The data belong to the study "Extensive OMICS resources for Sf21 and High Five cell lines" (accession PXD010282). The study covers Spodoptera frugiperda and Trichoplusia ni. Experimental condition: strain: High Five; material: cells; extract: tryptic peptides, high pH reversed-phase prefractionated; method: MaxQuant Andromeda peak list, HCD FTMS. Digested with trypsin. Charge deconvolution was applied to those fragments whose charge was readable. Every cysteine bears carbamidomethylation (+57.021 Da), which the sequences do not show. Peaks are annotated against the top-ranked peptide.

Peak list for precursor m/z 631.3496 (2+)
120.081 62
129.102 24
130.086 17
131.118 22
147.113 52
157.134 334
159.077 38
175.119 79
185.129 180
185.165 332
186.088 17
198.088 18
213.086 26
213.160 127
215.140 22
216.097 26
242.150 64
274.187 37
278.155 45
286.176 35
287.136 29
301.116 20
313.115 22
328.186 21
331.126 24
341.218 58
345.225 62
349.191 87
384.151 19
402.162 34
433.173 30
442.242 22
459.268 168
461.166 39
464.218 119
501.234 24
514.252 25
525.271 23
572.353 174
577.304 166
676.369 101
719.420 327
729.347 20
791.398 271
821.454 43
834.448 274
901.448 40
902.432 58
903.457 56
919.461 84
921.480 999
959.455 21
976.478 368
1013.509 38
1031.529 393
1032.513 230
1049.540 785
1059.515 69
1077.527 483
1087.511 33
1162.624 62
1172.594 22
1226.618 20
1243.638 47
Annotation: 120.081 = immonium F | 175.119 = y1 | 185.165 = a2 | 186.088 = internal NA | 198.088 = internal QS-H2O | 213.160 = b2 | 216.097 = internal QS | 242.150 = internal LQ | 274.187 = y2 | 313.115 = internal QSD-H2O | 331.126 = internal QSD | 341.218 = b3 | 345.225 = y3 | 442.242 = y4-NH3 | 459.268 = y4 | 525.271 = y9²⁺ | 572.353 = y5 | 719.420 = y6 | 834.448 = y7 | 921.480 = y8 | 1031.529 = y9-H2O | 1032.513 = y9-NH3 | 1049.540 = y9 | 1162.624 = y10
Putative peptide: VLQSDFLNAVR
Assignment confidence: 99%
Modifications: none; Intensity explained: 58%; Taxon: Spodoptera frugiperda